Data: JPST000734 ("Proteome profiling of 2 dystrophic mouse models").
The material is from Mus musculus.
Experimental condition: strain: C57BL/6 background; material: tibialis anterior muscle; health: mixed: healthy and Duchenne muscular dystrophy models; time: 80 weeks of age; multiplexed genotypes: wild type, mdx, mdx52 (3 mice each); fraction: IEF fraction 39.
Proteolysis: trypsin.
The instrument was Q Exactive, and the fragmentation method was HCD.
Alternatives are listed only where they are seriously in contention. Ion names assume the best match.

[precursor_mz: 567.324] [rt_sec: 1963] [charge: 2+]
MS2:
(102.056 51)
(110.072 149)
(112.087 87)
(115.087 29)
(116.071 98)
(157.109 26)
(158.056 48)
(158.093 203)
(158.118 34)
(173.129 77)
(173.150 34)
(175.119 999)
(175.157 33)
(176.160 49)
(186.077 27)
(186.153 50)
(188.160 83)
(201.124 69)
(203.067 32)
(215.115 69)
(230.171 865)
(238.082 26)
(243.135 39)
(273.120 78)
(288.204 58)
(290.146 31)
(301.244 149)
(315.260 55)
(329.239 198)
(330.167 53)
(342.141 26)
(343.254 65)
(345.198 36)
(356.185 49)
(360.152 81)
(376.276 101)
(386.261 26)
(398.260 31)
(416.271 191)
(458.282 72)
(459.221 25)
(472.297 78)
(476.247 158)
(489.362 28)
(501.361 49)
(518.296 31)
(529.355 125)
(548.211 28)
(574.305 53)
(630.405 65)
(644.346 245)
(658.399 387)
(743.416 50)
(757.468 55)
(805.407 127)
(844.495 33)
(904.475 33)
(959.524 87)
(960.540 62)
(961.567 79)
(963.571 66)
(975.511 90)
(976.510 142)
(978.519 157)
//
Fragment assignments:
175.119 y1 +R
290.146 y2 +D
476.247 y4 +VS
805.407 y7 +SIQ(deam)
329.239 b1 +(tmt)-V
416.271 b2 +S
529.355 b3 +I
658.399 b4 +Q(deam)
757.468 b5 +V
844.495 b6 +S
959.524 b7 +D
157.109 y1-H2O
158.093 y1-NH3
273.120 y2-NH3
360.152 y3-NH3
459.221 y4-NH3
398.260 b2-H2O
301.244 a1
501.361 a3
630.405 a4
173.129 int(SI-CO)
201.124 int(SI)
203.067 int(SD)
243.135 int(IQ(deam))
330.167 int(SIQ(deam))
112.087 immonium R-NH3
230.171 intact tag
Top hit: (tmt)-VSIQ(deam)VSDR
Assignment confidence: 0.99
PTMs: a TMT 6/10/11-plex tag on the N-terminus and deamidation on Q4
Formula: C45[13C]4H85N12[15N]O17
Theoretical neutral mass: 1132.6291 Da
Measured neutral mass: 1132.633 Da